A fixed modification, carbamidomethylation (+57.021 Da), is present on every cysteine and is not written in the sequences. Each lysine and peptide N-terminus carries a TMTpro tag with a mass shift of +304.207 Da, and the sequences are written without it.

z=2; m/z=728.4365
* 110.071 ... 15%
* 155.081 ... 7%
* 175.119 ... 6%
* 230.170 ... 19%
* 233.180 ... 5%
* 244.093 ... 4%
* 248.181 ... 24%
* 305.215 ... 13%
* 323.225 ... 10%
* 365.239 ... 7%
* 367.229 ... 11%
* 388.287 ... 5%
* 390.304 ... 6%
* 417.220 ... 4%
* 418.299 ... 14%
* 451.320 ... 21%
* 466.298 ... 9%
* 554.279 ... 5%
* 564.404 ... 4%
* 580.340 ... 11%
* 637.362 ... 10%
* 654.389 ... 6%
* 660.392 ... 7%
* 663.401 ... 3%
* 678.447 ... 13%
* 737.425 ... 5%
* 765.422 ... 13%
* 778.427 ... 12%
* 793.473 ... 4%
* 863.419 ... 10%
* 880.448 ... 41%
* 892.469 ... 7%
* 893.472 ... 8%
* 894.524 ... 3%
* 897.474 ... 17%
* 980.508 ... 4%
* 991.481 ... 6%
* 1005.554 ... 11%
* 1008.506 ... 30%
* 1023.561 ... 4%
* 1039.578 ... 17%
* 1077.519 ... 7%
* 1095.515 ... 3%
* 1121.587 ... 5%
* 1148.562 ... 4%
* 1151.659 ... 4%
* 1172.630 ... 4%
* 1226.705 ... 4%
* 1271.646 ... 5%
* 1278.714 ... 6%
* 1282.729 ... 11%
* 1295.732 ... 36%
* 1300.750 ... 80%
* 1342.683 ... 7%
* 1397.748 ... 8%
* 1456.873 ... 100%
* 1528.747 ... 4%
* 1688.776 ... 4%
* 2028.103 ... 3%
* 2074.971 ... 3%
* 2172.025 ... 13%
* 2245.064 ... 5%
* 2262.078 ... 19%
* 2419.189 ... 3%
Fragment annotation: 305.215 tag ion | 390.304 a1+ | 418.299 b1+ | 451.320 y1+ | 564.404 y2+ | 663.401 b4+ | 678.447 y3+ | 778.427 b5+ | 793.473 y4+ | 892.469 b6+ | 894.524 y5+ | 1005.554 b7+
Candidates:
  IGSTDNIK	high
Elemental formula: C51[13C]14H112N12[15N]4O20 | Theoretical neutral mass: 1454.8590 Da | Error: -0.4 ppm | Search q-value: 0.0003 | Source protein: Microtubule-associated protein 2 (Map2, P15146) | Residues: 1680-1687 | Stretches of unproven order: G2-S3

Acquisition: Sample species: Rattus norvegicus. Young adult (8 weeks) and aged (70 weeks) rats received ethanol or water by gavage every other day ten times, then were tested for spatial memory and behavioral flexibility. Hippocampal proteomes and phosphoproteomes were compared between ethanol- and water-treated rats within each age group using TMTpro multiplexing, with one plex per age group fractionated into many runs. Recorded for this sample: material: hippocampus; time: young adult (8 weeks old at start); tmt mix: ethanol gavage and water gavage rats; fraction: 8. The proteins underwent trypsin digestion. Mass spectrometer used: Q Exactive HF.